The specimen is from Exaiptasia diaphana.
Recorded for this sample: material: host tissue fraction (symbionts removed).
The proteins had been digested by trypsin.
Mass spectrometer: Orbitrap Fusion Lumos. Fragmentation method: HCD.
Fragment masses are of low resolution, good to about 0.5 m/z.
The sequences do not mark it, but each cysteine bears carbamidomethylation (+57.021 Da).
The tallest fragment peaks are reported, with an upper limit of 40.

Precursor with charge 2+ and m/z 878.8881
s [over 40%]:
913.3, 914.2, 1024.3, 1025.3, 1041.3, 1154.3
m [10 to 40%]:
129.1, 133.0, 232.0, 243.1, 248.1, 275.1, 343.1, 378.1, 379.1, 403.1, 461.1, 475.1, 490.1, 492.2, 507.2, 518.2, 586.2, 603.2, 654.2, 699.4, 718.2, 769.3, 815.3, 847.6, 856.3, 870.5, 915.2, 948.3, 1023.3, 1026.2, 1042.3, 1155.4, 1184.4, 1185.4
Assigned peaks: [(378.1, "y3 +CAK"), (507.2, "y4 +E"), (654.2, "y5 +F"), (769.3, "y6 +D"), (856.3, "y7 +S"), (913.3, "y8 +G"), (1041.3, "y9 +Q"), (1154.3, "y10 +I"), (475.1, "b4"), (603.2, "b5 +Q"), (490.1, "y4-NH3"), (1023.3, "y9-H2O"), (1024.3, "y9-NH3"), (343.1, "b3-H2O"), (586.2, "b5-NH3"), (914.2, "y8 13C"), (1025.3, "y9-NH3 13C"), (1042.3, "y9 13C"), (1155.4, "y10 13C")]
Top candidate: ISCNQIQGSDFECAK
Match probability: 99%
Mods: only the fixed ones
Elemental formula: C71H113N21O27S2
Monoisotopic mass: 1755.7556 Da
Bond coverage: 9 of 14
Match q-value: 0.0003
Protein match: Uncharacterized protein (A0A913YWX5)
Taxon: Exaiptasia diaphana
Measured neutral mass: 1755.762 Da